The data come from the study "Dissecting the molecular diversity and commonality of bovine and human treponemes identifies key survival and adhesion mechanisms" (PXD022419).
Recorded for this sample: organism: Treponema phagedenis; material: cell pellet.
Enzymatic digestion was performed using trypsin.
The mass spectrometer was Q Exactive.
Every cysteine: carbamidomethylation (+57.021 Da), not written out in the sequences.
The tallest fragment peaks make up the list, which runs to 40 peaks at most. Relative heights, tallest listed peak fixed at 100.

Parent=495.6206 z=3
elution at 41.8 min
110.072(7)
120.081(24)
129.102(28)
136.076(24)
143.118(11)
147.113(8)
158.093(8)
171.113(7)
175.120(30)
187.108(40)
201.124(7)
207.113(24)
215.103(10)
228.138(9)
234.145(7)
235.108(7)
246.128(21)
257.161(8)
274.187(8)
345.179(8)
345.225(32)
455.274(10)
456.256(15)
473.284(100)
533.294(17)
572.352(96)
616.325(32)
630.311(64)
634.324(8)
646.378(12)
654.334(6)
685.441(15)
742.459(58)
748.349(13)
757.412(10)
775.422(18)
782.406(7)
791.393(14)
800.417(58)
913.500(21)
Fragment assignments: 175.120 [y1] | 274.187 [y2] | 345.225 [y3] | 473.284 [y4] | 572.352 [y5] | 685.441 [y6] | 742.459 [y7] | 630.311 [b6] | 800.417 [b8] | 913.500 [b9] | 158.093 [y1-17] | 257.161 [y2-17] | 455.274 [y4-18] | 456.256 [y4-17] | 782.406 [b8-18] | 143.118 [IG-28 internal] | 171.113 [IG internal] | 187.108 [VS internal]
ID: KAEVSDIGLVQAVR [firm]
Modifications: none
Elemental formula: C64H113N19O21
Calculated mass: 1483.8358 Da
Error: +2.8 ppm
Matched intensity: 65%
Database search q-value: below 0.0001
Order taken from the database: K1-D6